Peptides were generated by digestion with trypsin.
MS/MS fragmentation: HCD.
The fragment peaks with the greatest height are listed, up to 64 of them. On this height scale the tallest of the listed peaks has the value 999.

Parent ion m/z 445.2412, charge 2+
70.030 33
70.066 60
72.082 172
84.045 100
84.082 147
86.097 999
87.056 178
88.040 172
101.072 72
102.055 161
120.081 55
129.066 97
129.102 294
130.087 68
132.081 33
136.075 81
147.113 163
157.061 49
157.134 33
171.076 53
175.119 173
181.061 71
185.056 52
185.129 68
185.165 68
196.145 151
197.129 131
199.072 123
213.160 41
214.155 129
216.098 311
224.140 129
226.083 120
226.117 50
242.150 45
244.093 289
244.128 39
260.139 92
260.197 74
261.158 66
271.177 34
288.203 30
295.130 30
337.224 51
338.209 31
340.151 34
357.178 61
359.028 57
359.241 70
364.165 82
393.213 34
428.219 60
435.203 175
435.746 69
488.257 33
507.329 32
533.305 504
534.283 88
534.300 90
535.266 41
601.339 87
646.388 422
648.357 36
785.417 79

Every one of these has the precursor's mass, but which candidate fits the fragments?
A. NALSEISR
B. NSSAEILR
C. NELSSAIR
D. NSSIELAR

Candidate C. Compare the matched b and y ions: 1 for A, 2 for B, 7 for C and 2 for D.

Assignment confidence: near certain
Identified fragments:
immonium E-18: 84.045
immonium L/I: 86.097
a1: 87.056
immonium E: 102.055
int AI-28: 157.134
y1: 175.119
int AI: 185.129
a2: 216.098
b2-18: 226.083
b2: 244.093
y2-17: 271.177
y2: 288.203
b3-17: 340.151
b3: 357.178
y3: 359.241
y5: 533.305
y6: 646.388